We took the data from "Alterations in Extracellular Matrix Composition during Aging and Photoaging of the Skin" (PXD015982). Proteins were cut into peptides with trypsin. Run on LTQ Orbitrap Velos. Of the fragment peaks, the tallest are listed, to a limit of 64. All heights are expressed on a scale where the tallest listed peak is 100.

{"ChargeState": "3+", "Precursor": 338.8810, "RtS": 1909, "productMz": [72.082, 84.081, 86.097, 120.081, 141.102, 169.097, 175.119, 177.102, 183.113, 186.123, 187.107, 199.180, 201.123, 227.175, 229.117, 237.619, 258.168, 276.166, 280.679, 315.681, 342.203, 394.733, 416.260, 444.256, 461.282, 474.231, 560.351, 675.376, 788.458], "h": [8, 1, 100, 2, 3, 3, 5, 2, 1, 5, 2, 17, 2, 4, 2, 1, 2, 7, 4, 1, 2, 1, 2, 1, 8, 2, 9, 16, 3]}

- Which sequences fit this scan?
  ILLDVK(cam)TR
P(correct): 90%
Other candidates: n/a

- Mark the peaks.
  - 175.119: y1 +R
- 276.166: y2 +T
- 461.282: y3 +K(cam)
- 560.351: y4 +V
- 280.679: y4 2+
- 675.376: y5 +D
- 788.458: y6 +L
- 394.733: y6 2+
- 227.175: b2 +IL
- 444.256: y3-NH3
- 199.180: a2
- 201.123: int. LD-CO
- 229.117: int. LD
- 342.203: int. LLD
- 72.082: imm V
- 86.097: imm L/I